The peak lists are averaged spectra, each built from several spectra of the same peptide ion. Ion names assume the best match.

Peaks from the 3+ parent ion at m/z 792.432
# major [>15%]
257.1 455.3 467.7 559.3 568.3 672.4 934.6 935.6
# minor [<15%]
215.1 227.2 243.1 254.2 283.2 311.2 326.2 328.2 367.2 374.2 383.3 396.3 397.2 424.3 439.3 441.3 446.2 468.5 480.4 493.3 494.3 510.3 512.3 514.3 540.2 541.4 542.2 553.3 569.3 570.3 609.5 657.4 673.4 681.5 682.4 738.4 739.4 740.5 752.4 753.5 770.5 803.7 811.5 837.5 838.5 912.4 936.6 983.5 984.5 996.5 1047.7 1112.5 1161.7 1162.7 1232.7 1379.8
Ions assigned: y4 (480.4) | y5 +E (609.5) | y6 +E (738.4) | y7 +V (837.5) | y8 +P (934.6) | y8++ (467.7) | y9 +L (1047.7) | y10 +N (1161.7) | y11 +A (1232.7) | y12 +F (1379.8) | y14++ +PE (803.7) | b3 +ANA (257.1) | b4 +A (328.2) | b5 +L (441.3) | b6 +E (570.3) | b7 +S (657.4) | b8 +L (770.5) | b10 +PE (996.5) | y12-H2O++ (681.5) | b4-NH3 (311.2) | b5-NH3 (424.3) | b6-NH3 (553.3) | b8-H2O (752.4) | b8-NH3 (753.5) | y7 iso1 (838.5) | y8 iso1 (935.6) | y10 iso1 (1162.7)
Peptide call: ANAALESLPEFANLPVEEL(+6)ITK (prob. 0.98)
Modifications: a heavy SILAC label on L19
Chemical formula: C101[13C]6H173N25O35
Order taken from the database: A1-A3, P9-E10, L19-K22

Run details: The sample under study is from Escherichia coli. Fragmentation: HCD. Expect fragment mass errors of up to 0.5 m/z.